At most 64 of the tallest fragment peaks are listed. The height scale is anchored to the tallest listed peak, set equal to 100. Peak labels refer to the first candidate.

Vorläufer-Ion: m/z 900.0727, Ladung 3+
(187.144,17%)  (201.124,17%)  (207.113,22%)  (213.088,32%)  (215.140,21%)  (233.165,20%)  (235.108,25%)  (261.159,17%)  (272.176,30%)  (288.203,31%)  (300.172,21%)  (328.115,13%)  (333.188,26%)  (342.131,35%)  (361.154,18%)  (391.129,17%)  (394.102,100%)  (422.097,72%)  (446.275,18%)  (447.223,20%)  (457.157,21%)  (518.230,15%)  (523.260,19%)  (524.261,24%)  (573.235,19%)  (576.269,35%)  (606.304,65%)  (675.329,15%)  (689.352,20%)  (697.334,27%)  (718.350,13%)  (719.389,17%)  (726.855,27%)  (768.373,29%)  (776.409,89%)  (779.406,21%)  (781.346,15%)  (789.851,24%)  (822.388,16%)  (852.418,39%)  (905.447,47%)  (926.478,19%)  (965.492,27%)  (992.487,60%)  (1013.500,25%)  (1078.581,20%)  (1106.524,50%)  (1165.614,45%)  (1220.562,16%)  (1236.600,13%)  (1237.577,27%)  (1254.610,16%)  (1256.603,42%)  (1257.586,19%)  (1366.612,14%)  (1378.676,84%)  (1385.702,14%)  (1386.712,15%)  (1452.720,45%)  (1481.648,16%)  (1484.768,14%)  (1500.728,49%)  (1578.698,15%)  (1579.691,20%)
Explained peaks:
y3: 333.188
y4: 446.275
y5: 606.304
y6: 719.389
y7: 776.409
y8: 905.447
y9: 992.487
y10: 1106.524
y11: 1237.577
y12: 1366.612
y13: 1481.648
y14: 1578.698
y14(2+): 789.851
b2: 201.124
b3: 361.154
y14-NH3(2+): 781.346
b5-H2O: 573.235
int DPD: 328.115
int PDE: 342.131
int C[Carbamidomethyl]TE: 391.129
int DPDE: 457.157
y14 13C: 1579.691
Candidates, best first:
  SIC[Carbamidomethyl]TELGMIDPDEMNSEGIC[Carbamidomethyl]LSAR | 90%
Chemical formula: C108H180N30O42S4; Theoretical neutral mass: 2697.1754 Da
Another precursor seems to contribute: LWDGYSLLYIEGNEK (2+), giving b2 300.172, y4 447.223, y6 689.352, y7 852.418, y8 965.492, y9 1078.581, y10 1165.614, y12 1385.702, y13 1500.728

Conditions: The sample was digested using trypsin. How were the ions fragmented? By HCD.